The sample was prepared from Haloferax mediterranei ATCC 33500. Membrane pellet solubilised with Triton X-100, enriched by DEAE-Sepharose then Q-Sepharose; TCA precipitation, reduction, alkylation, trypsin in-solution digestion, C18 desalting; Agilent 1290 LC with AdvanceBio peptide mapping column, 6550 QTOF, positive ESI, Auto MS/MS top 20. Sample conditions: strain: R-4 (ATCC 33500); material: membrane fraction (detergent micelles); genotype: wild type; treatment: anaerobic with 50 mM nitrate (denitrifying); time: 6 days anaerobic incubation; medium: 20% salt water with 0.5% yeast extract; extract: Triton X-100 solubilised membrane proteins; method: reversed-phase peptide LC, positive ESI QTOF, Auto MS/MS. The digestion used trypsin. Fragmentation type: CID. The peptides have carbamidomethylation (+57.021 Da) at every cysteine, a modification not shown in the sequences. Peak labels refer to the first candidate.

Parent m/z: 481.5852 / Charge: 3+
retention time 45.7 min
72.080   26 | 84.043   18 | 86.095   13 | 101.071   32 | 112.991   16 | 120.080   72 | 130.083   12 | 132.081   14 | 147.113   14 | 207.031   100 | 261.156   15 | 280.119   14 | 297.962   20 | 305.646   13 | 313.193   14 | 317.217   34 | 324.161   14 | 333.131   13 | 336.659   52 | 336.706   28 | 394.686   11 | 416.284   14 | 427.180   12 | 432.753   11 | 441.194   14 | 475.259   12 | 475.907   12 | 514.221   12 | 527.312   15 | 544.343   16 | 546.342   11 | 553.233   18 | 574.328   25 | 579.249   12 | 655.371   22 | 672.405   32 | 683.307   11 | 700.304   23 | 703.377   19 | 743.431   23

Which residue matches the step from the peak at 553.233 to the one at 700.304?
For a gap of 147.071, the match is phenylalanine (F), with residue mass 147.068.

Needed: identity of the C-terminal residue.
Lysine [K].

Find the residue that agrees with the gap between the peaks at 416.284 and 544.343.
Peak-to-peak difference 128.059; matches glutamine (Q), residue mass 128.059.

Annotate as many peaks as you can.
147.113 y1+, 317.217 y3+, 416.284 y4+, 544.343 y5+, 672.405 y6+, 336.706 y6++, 743.431 y7+, 324.161 b3+, 553.233 b5+, 700.304 b6+, 527.312 y5-NH3+, 655.371 y6-NH3+, 441.194 b8-H2O++, 475.907 precursor-NH3+++, 72.080 imm V, 84.043 imm Q-NH3, 86.095 imm L/I, 101.071 imm Q, 120.080 imm F

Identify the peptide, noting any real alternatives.
SVHNDFAQQVGLK (prob. 99%)

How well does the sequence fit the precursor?
The calculated m/z is 481.5844, so the error is +1.7 ppm.

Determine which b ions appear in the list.
b3, b5 and b6.

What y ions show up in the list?
y1, y3, y4, y5, y6 and y7.